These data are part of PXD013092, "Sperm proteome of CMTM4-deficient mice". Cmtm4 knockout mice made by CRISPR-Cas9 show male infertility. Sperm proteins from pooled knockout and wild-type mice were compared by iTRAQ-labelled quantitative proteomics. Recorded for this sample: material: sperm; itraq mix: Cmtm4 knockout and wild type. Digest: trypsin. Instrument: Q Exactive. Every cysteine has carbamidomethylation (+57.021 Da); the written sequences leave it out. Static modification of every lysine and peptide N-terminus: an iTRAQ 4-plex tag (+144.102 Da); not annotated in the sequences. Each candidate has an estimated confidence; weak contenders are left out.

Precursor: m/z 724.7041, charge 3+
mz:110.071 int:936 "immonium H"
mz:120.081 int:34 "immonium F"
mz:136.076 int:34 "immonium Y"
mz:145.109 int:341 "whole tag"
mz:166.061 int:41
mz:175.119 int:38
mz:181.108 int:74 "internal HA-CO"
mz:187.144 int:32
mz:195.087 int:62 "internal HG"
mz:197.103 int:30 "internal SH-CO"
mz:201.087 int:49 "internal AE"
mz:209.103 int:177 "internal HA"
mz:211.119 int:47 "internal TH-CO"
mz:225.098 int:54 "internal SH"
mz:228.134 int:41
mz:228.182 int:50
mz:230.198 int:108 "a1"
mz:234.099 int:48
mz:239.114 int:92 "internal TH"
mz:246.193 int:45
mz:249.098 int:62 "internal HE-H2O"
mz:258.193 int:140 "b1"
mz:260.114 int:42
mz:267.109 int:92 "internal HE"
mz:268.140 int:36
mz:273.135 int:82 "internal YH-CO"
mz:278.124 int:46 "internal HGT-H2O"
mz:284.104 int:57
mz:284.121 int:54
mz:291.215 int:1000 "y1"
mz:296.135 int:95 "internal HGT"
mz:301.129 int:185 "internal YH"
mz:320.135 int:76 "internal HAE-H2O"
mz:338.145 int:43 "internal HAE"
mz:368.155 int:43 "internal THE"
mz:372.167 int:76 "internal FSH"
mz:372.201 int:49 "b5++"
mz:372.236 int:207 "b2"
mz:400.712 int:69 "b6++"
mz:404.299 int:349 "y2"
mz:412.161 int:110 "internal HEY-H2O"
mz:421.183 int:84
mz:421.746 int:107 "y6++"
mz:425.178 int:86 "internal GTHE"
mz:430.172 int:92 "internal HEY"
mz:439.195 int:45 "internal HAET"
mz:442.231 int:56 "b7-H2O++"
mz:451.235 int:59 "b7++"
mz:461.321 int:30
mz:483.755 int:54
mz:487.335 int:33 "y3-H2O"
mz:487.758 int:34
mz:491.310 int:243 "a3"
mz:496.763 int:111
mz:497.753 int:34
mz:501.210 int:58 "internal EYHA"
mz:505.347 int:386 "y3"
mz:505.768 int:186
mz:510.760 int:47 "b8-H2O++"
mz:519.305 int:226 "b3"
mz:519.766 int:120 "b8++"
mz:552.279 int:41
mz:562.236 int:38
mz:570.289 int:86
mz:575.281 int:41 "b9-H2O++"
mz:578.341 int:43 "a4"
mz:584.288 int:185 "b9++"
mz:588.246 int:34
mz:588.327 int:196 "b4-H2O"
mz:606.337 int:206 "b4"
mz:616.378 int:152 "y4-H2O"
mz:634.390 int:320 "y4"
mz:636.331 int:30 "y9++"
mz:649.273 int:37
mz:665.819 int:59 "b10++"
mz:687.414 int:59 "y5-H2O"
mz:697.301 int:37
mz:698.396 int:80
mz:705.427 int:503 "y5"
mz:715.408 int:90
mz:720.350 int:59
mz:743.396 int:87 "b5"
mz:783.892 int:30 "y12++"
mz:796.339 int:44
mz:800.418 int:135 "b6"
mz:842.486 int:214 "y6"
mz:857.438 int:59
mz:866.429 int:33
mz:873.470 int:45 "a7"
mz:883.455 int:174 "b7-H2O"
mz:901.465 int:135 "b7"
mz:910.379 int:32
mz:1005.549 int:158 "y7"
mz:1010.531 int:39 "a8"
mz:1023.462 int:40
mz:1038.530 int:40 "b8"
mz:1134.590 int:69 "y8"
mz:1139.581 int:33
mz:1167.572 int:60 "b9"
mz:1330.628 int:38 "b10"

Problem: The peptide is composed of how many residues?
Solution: Residues: 16.

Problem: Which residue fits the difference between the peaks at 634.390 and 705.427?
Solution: The spacing comes out at 71.037. That corresponds to alanine (A), residue mass 71.037.

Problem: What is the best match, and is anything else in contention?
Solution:
* LNFSHGTHEYHAETIK: secure, 99%